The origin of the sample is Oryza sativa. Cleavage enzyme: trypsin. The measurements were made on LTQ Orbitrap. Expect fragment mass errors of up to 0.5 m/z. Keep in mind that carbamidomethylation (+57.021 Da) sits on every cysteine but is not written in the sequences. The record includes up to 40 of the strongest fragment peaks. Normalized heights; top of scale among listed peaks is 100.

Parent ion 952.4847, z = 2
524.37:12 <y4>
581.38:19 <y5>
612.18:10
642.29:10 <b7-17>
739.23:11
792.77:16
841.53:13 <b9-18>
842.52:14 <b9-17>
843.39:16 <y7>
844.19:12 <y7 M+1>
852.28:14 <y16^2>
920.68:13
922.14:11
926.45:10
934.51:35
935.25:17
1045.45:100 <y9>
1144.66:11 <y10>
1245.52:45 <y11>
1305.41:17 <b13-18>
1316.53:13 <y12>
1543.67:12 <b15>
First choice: TVTANTATVSDYVGYLTK
Match confidence: 99%
Modified residues: none; Calculated mass: 1902.9575 Da; Intensity explained: 71%; Bonds covered: 9 of 17; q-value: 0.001; Measured neutral mass: 1902.955 Da